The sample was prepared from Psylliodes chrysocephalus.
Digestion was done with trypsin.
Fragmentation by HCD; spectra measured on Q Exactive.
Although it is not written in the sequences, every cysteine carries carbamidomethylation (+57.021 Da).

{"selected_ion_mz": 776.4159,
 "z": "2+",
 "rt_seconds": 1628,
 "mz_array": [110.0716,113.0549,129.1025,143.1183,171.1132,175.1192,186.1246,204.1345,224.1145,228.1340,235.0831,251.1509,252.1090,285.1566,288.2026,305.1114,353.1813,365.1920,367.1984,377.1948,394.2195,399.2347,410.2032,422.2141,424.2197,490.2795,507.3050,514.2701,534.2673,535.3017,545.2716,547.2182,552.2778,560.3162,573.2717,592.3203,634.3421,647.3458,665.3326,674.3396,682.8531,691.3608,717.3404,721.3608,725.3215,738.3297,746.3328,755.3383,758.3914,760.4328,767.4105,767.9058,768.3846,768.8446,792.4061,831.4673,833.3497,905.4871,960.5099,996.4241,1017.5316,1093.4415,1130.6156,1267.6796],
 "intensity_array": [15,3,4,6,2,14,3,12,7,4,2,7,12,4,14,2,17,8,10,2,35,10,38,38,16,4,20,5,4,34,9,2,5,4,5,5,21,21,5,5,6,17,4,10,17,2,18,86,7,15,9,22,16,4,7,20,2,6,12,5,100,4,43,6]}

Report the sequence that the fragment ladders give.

Precursor m/z 776.4159 at 2+ works out to 1550.817 Da neutral mass.

From a start of water plus a proton (19.018), the y ions read from the C-terminal end:
y1 175.1192: +156.1014 = R
y2 288.2026: +113.0834 = L/I
y? 560.3162: +272.1136 = a stretch of undetermined residues
y? 647.3458: +87.0296 = S
y? 760.4328: +113.0870 = L/I
y? 831.4673: +71.0345 = A
y? 960.5099: +129.0426 = E
y? 1017.5316: +57.0217 = G
y? 1130.6156: +113.0840 = L/I
y? 1267.6796: +137.0640 = H
From the last y ion to the whole peptide (MH+): 284.14 = perhaps F + H, or Q + R (order unknown)

b series, read from the N-terminus, beginning at a proton (1.007):
b2 171.1132: +170.1059 = perhaps A + V, or G + L/I (order unknown)
b3 285.1566: +114.0434 = N
b4 422.2141: +137.0575 = H
b5 535.3017: +113.0876 = L/I
b6 592.3203: +57.0186 = G
b7 721.3608: +129.0405 = E
b8 792.4061: +71.0453 = A
b9 905.4871: +113.0810 = L/I

Putting the steps together: <gap 170.1059>NHLGEALS<gap 272.1136>LR. This is not a full sequence. Read L as L or I.

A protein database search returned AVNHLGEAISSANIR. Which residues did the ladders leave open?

AV accounts for the 170.1059 gap (calc. 170.106).
SAN accounts for the 272.1136 gap (calc. 272.112).
The peptide's calculated mass is 1550.817 Da.

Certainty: almost certain
Identified fragments:
  175.1192 y1
  288.2026 y2
  560.3162 y5
  647.3458 y6
  760.4328 y7
  831.4673 y8
  960.5099 y9
  1017.5316 y10
  1130.6156 y11
  1267.6796 y12
  634.3421 y12++
  691.3608 y13++
  171.1132 b2
  285.1566 b3
  422.2141 b4
  535.3017 b5
  592.3203 b6
  721.3608 b7
  792.4061 b8
  905.4871 b9
  682.8531 y13-NH3++
  143.1183 a2
  394.2195 a4
  507.3050 a5
  767.4105 prec-H2O++
  767.9058 prec-NH3++
  224.1145 int NH-CO
  228.1340 int NI
  251.1509 int HL
  252.1090 int NH
  365.1920 int NHL
  110.0716 immonium H